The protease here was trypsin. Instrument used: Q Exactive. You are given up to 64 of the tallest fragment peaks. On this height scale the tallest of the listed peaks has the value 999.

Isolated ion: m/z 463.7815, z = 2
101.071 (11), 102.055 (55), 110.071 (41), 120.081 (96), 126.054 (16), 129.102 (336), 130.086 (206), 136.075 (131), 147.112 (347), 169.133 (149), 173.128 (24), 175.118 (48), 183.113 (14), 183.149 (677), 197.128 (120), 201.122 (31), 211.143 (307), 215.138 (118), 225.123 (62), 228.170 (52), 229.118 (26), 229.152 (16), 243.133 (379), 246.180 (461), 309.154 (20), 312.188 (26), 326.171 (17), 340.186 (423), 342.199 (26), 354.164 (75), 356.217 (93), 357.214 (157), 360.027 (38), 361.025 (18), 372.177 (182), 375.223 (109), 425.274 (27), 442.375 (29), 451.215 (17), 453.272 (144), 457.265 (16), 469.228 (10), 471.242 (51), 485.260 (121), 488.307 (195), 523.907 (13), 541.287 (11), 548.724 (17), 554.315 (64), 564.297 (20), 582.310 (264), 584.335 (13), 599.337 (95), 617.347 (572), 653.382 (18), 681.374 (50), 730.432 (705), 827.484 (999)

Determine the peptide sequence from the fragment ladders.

The precursor has m/z 463.7815 and charge 2+, which gives a neutral mass of 925.548 Da.

y series, C-terminal residue first, counted from water plus a proton (19.018):
y1 147.112: +128.094 = K
y2 246.180: +99.068 = V
y3 375.223: +129.043 = E
y4 488.307: +113.084 = L/I
y5 617.347: +129.040 = E
y6 730.432: +113.085 = L/I
y7 827.484: +97.052 = P
MH+ - last y ion: 99.07 = V

From the N-terminus, the b series, with one proton (1.007) as its origin:
b2 197.128: +196.121 = a mass that would fit P + V
b(n) 681.374: +484.246 = residues left unassigned
The gap from the last b ion to the whole peptide (MH+, less water) is 227.17, which corresponds to a mass that would fit K + V

The peptide VPLELEVK is the match, with a theoretical mass of 925.548 Da. The mass differences alone cannot distinguish L from I.

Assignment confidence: confident, 99%
Fragment matches: 147.112 = y1 | 246.180 = y2 | 375.223 = y3 | 488.307 = y4 | 617.347 = y5 | 730.432 = y6 | 827.484 = y7 | 197.128 = b2 | 681.374 = b6 | 129.102 = y1-H2O | 130.086 = y1-NH3 | 228.170 = y2-H2O | 229.152 = y2-NH3 | 357.214 = y3-H2O | 599.337 = y5-H2O | 169.133 = a2 | 653.382 = a6 | 183.149 = int PL-CO | 201.122 = int EV-CO | 211.143 = int PL | 215.138 = int LE-CO | 225.123 = int LE-H2O | 229.118 = int EV | 243.133 = int LE | 340.186 = int PLE | 342.199 = int LEV | 354.164 = int ELE-H2O | 356.217 = int LEL | 372.177 = int ELE | 453.272 = int PLEL | 471.242 = int ELEV | 485.260 = int LELE | 582.310 = int PLELE | 102.055 = immonium E